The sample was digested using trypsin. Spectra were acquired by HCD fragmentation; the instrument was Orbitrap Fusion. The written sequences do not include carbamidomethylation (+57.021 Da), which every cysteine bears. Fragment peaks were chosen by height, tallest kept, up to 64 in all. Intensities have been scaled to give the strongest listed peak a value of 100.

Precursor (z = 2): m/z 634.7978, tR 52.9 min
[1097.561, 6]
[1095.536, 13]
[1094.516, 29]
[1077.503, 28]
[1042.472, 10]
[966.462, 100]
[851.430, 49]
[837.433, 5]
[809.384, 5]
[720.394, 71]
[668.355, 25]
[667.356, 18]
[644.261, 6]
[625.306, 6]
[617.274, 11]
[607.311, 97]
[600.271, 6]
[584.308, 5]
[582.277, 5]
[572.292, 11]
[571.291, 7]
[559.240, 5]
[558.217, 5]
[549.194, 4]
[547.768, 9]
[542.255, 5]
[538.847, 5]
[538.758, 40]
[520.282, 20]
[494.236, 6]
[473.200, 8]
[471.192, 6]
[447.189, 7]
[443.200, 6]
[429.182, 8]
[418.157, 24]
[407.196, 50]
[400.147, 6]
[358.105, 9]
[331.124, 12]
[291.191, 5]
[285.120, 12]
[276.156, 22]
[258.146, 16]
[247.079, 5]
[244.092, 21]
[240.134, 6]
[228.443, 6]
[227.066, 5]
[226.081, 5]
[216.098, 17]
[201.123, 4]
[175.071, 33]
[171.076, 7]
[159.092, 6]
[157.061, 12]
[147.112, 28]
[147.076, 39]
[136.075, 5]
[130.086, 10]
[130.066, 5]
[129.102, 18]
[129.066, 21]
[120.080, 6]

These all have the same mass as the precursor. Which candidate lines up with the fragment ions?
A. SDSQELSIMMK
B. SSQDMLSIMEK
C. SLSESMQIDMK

Choose B, SSQDMLSIMEK.

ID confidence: almost certain, 99%
Peak annotations:
966.462 → y8
607.311 → y5
720.394 → y6
407.196 → y3
851.430 → y7
538.758 → y9-H2O²⁺
147.076 → a2
175.071 → b2
1094.516 → y9
1077.503 → y9-NH3
147.112 → y1
418.157 → b4
276.156 → y2
244.092 → int(QD)
520.282 → y4
129.102 → y1-H2O
216.098 → int(SQ)
258.146 → y2-H2O
157.061 → b2-H2O
331.124 → int(SQD)
285.120 → b3-H2O
130.086 → y1-NH3
547.768 → y9²⁺
447.189 → int(DMLS)
644.261 → b6-H2O
400.147 → b4-H2O
582.277 → y10-H2O²⁺
201.123 → int(LS)
549.194 → b5